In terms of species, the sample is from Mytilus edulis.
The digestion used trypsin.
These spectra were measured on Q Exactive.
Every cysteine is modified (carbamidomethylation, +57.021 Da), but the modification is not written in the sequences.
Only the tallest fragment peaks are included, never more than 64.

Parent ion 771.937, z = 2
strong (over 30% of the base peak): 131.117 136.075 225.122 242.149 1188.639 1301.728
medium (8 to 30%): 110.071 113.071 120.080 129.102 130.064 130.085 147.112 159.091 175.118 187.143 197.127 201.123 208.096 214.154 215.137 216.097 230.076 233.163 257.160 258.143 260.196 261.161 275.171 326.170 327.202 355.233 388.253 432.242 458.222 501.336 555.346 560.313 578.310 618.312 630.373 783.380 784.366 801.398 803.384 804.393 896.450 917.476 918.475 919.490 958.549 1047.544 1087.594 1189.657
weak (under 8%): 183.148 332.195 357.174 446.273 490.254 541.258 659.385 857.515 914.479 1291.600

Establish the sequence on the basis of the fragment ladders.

The precursor appears at m/z 771.937 with charge 2+; its neutral mass is 1541.859 Da.

y ladder from the C-terminus, baseline water + proton = 19.018:
y1 147.112: +128.094 = K
y2 275.171: +128.059 = Q
y3 388.253: +113.082 = L/I
y4 501.336: +113.083 = L/I
y5 630.373: +129.037 = E
y7 857.515: +227.142 = a gap that may be A + R, or L/I + N, or Q + V (this step gives no order)
y8 958.549: +101.034 = T
y9 1087.594: +129.045 = E
y10 1188.639: +101.045 = T
y11 1301.728: +113.089 = L/I
Between the last y ion and the whole peptide (MH+): 241.14 = a gap that may be L/I + Q (this step gives no order)

b ions in order from the N-terminus, measured from a proton (1.007):
b2 242.149: +241.142 = a gap that may be L/I + Q (this step gives no order)
b3 355.233: +113.084 = L/I

Putting the steps together: {241.142}LTET{227.142}ELLQK. This is not a full sequence. I and L are not distinguished.

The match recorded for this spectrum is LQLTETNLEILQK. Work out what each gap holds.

241.142 = LQ (calculated 241.143)
227.142 = NL (calculated 227.127)
The peptide's calculated mass is 1541.866 Da.

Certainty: 0.99
Assigned peaks:
* 147.112 = y1+
* 275.171 = y2+
* 388.253 = y3+
* 501.336 = y4+
* 630.373 = y5+
* 857.515 = y7+
* 958.549 = y8+
* 1087.594 = y9+
* 1188.639 = y10+
* 1301.728 = y11+
* 242.149 = b2+
* 355.233 = b3+
* 129.102 = y1-H2O+
* 130.085 = y1-NH3+
* 257.160 = y2-H2O+
* 258.143 = y2-NH3+
* 225.122 = b2-NH3+
* 783.380 = b7-NH3+
* 214.154 = a2+
* 357.174 = internal NLE
* 458.222 = internal ETNL